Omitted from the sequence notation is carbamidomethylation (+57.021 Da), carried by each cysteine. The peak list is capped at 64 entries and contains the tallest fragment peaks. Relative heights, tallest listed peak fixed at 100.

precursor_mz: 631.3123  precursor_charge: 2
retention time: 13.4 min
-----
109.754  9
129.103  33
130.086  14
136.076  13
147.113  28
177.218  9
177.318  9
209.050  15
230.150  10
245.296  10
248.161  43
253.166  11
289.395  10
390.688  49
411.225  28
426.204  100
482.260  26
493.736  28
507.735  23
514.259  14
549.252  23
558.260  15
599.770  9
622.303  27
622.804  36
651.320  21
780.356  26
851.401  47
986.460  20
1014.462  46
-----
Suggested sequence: IRDEHEAYTK
Est. probability: 99%
Modifications: none | Calculated monoisotopic mass: 1260.6099 Da | Precursor mass error: +0.1 ppm | Share of listed intensity explained: 84% | Backbone bonds with an ion: 6 of 9 | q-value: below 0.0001 | Protein: Rieske [2Fe-2S] oxygenase (BATR1942_02845, A0ABM5LUR7) | Protein positions: 144-153 | Taxon: Bacillus atrophaeus | Order taken from the database: I1-E4
Fragment annotation: 129.103 [y1-18] | 130.086 [y1-17] | 136.076 [imm(Y)] | 147.113 [y1] | 230.150 [y2-18] | 248.161 [y2] | 253.166 [b2-17] | 390.688 [b6^2] | 411.225 [y3] | 426.204 [b7^2] | 482.260 [y4] | 507.735 [b8^2] | 514.259 [b4] | 549.252 [b9-18^2] | 558.260 [b9^2] | 622.303 [prec-18^2] | 622.804 [prec-17^2] | 651.320 [b5] | 780.356 [b6] | 851.401 [b7] | 1014.462 [b8]

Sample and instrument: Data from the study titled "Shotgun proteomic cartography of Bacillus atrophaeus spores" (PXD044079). The sample is from Bacillus atrophaeus ATCC 9372. Sample details: strain: ATCC 9372; material: spores; extract: SDS-PAGE single band, trypsin digest. The peptides come from proteins digested with trypsin. Acquisition was done on Q Exactive HF.